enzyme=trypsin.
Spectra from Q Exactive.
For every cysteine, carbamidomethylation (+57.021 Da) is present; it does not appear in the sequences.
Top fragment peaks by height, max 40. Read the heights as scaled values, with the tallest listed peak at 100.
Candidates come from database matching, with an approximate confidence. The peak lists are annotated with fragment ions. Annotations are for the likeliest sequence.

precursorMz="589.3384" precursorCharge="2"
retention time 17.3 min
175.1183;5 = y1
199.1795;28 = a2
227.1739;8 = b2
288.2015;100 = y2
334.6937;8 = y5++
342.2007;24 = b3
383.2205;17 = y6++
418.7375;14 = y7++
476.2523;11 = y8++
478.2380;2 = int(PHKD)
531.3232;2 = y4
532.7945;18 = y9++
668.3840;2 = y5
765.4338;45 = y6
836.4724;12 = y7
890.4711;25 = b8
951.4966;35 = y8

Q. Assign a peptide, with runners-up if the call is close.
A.
1. ILDAPHKDLR (99%)